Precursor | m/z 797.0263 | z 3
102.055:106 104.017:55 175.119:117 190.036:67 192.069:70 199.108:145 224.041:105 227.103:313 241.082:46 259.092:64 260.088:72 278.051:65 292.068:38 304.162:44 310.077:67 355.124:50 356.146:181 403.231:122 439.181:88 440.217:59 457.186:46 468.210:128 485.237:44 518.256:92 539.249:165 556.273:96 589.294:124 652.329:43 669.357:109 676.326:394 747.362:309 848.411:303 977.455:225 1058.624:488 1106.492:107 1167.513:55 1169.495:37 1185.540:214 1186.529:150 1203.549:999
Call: QADGLALSGDEEPEETASADVER [99%]
Mods: none | Elemental formula: C96H153N27O44 | Calculated monoisotopic mass: 2388.0565 Da | Mass error: +0.3 ppm | Explained intensity: 80% | Cleavages seen: 14 of 22 | Protein: DNA-directed RNA polymerase subunit beta (rpoB, P37870) | Organism: Bacillus subtilis | Observed mass: 2388.057 Da | Order taken from the database: Q1-L5, S8-E12
Peak assignments:
175.12,y1 +R
304.16,y2 +E
403.23,y3 +V
518.26,y4 +D
589.29,y5 +A
676.33,y6 +S
747.36,y7 +A
848.41,y8 +T
977.46,y9 +E
1106.49,y10 +E
1203.55,y11 +P
485.24,b5
556.27,b6 +A
669.36,b7 +L
1186.53,b12
1185.54,y11-H2O
355.12,b4-NH3
468.21,b5-NH3
539.25,b6-NH3
652.33,b7-NH3
1169.50,b12-NH3
199.11,EP-CO internal
227.10,EP internal
241.08,EE-H2O internal
259.09,EE internal
260.09,SGD internal
356.15,EEP internal
102.06,immonium E

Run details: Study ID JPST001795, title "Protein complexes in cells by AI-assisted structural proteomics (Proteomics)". Source organism: Bacillus subtilis subsp. subtilis str. 168. Experimental condition: strain: 168. Proteolysis: trypsin. MS instrument: Q Exactive.